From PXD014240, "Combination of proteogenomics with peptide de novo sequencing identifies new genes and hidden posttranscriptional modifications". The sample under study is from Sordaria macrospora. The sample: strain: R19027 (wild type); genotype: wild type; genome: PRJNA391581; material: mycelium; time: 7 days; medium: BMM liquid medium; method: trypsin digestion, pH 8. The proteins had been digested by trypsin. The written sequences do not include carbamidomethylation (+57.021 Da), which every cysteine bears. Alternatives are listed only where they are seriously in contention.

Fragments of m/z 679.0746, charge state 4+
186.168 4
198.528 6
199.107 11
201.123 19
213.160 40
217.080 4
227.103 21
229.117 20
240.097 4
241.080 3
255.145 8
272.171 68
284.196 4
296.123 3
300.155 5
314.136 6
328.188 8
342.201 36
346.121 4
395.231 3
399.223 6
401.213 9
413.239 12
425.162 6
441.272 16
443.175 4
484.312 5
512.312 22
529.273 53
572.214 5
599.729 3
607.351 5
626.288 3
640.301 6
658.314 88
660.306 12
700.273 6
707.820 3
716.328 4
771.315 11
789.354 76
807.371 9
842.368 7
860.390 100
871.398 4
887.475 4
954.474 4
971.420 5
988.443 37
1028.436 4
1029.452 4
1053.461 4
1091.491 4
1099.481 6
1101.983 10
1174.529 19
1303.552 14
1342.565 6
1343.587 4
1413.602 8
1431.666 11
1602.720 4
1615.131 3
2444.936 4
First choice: LVEVAPESEEQAKEWQAMEQEPR 99%
Mods: none
Intensity explained: 82%
Taxon: Sordaria macrospora
Neutral mass: 2712.269 Da
Residues the ladder does not order: L1-V2, P6-E9, E10-A12, K13-E14, P22-R23
Peak labels:
* 199.107 = internal PE-CO
* 201.123 = internal VE-CO
* 213.160 = b2
* 217.080 = internal ES
* 227.103 = internal PE
* 229.117 = internal VE
* 255.145 = y2-NH3
* 272.171 = y2
* 296.123 = internal PES-H2O
* 300.155 = internal EVA
* 314.136 = internal PES
* 328.188 = internal VEV
* 342.201 = b3
* 346.121 = internal ESE
* 399.223 = internal VEVA
* 401.213 = y3
* 441.272 = b4
* 443.175 = internal PESE
* 484.312 = a5
* 512.312 = b5
* 529.273 = y4
* 640.301 = y5-H2O
* 658.314 = y5
* 700.273 = internal PESEEQ
* 707.820 = y11-NH3++
* 716.328 = y11++
* 789.354 = y6
* 807.371 = y13-NH3++
* 860.390 = y7
* 871.398 = y14-H2O++
* 954.474 = b9
* 971.420 = y8-NH3
* 988.443 = y8
* 1174.529 = y9
* 1431.666 = y11